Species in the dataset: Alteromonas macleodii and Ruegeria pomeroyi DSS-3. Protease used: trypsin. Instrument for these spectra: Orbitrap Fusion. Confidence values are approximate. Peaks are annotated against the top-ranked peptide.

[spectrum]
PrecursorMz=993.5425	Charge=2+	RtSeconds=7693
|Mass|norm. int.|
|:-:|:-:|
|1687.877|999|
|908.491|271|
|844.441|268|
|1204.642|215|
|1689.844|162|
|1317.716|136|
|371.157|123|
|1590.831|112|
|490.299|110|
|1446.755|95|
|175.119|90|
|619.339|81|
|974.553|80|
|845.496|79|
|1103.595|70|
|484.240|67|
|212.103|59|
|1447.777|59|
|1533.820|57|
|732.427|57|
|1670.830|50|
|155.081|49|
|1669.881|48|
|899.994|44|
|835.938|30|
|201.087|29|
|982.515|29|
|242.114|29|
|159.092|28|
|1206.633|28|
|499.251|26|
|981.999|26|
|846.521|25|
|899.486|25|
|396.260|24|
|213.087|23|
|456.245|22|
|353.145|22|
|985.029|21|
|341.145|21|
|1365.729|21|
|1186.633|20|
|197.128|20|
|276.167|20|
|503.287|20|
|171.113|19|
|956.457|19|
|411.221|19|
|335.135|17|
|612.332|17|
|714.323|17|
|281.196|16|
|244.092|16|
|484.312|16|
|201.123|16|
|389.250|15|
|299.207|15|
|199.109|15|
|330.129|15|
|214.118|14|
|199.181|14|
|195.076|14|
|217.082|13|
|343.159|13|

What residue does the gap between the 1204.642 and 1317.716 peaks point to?
The gap comes to 113.074. The residue that fits is leucine or isoleucine (L/I), residue mass 113.084.

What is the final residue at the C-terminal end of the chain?
The residue is arginine (R).

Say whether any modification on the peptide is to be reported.
No, none to report.

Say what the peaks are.
| m/z | ion |
|---|---|
| 175.12 | y1 |
| 276.17 | y2 |
| 389.25 | y3 |
| 490.30 | y4 |
| 619.34 | y5 |
| 732.43 | y6 |
| 974.55 | y8 |
| 1103.60 | y9 |
| 1204.64 | y10 |
| 1317.72 | y11 |
| 1446.76 | y12 |
| 1590.83 | y14 |
| 1687.88 | y15 |
| 844.44 | y15^2 |
| 908.49 | y16^2 |
| 171.11 | b2 |
| 299.21 | b3 |
| 396.26 | b4 |
| 1186.63 | y10-H2O |
| 1669.88 | y15-H2O |
| 899.49 | y16-H2O^2 |
| 281.20 | b3-H2O |
| 985.03 | p-NH3^2 |
| 155.08 | int. PG |
| 217.08 | int. SE |
| 242.11 | int. PGS |
| 371.16 | int. PGSE |
| 484.24 | int. PGSEI |
| 899.99 | y16-H2O^2+i |

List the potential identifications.
GIKPGSEITEELLETLTR, 99%

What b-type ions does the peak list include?
b2, b3 and b4.

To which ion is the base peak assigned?
m/z 1687.877 is identified as y15, representing the last 15 residues (PGSEITEELLETLTR), charge 1+.

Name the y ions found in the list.
y1, y2, y3, y4, y5, y6, y8, y9, y10, y11, y12, y14, y15 and y16.